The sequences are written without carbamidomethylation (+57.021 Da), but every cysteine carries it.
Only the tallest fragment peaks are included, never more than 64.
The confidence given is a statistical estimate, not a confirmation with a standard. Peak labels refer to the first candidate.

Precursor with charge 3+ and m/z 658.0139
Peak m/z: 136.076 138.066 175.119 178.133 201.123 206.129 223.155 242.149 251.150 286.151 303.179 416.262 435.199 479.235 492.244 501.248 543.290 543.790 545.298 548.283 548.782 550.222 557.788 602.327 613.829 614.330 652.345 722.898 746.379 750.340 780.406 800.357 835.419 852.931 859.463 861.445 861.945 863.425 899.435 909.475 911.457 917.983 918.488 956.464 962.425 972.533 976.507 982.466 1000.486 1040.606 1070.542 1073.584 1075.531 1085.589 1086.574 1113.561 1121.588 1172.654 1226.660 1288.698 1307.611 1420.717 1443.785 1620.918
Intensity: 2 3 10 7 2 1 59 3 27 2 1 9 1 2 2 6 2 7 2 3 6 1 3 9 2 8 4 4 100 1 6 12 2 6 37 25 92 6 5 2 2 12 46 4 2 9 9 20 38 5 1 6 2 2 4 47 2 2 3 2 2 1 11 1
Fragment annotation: 175.119: y1 +R | 303.179: y2 +Q | 416.262: y3 +L | 545.298: y4 +E | 602.327: y5 +G | 746.379: y7 +SG | 859.463: y8 +L | 972.533: y9 +L | 1073.584: y10 +T | 1172.654: y11 +V | 1443.785: y13 +RD | 861.445: y15++ +YD | 917.983: y16++ +I | 251.150: b2 +HI | 800.357: b6 | 899.435: b7 +V | 1000.486: b8 +T | 1113.561: b9 +L | 1226.660: b10 +L | 613.829: b10++ | 835.419: b15++ | 286.151: y2-NH3 | 852.931: y15-NH3++ | 909.475: y16-NH3++ | 982.466: b8-H2O | 548.283: b9-H2O++ | 548.782: b9-NH3++ | 223.155: a2 | 652.345: p-NH3+++ | 201.123: internal VT | 242.149: internal LQ | 435.199: internal YDR | 550.222: internal YDRD | 136.076: Imm-Y
Peptide call: HIYDRDVTLLSGGELQR (high)
Modifications: none; Molecular formula: C85H138N26O28; Error: +1.3 ppm; Matched intensity: 67%; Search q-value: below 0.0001; Protein match: ABC transporter domain-containing protein (SMACR_02792, A0A8S8ZVH1); Residues: 113-129; Organism: Sordaria macrospora; Precursor neutral mass: 1971.020 Da; Order not fixed by the main ion series: Y3-D4, R5-D6, S11-G12

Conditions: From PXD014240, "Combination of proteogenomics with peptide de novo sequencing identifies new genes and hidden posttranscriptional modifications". The sample was taken from Sordaria macrospora. Enzyme used for proteolysis: trypsin.